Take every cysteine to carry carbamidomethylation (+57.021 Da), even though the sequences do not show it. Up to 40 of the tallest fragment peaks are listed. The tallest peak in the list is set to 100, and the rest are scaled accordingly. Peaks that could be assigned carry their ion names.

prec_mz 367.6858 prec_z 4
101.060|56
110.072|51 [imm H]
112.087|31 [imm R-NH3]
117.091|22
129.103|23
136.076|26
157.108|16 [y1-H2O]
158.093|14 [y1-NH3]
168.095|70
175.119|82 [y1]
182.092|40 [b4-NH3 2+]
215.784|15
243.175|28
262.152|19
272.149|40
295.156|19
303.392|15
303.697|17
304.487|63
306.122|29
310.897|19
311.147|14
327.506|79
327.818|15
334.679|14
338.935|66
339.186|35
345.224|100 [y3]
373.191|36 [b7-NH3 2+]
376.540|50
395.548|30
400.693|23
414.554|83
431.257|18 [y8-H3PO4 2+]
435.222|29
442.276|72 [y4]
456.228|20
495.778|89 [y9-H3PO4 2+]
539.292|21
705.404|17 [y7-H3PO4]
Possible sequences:
1) KGGHERPPS(ph)PGLR	confident
Modified residues: phosphorylation on S9; Molecular formula: C59H99N22O20P; Explained intensity: 38%; Backbone bonds with an ion: 3 of 12; Protein: Pleckstrin homology-like domain family B member 1 (PHLDB1, Q86UU1); Residues: 316-328; Measured neutral mass: 1466.714 Da; Residues the ladder does not order: K1-S9, G11-L12

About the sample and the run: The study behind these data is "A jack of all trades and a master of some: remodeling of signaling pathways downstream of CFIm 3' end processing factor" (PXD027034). The sample material stems from Homo sapiens. Conditions of this sample: material: cultured cells (cell line). Instrument: Q Exactive HF.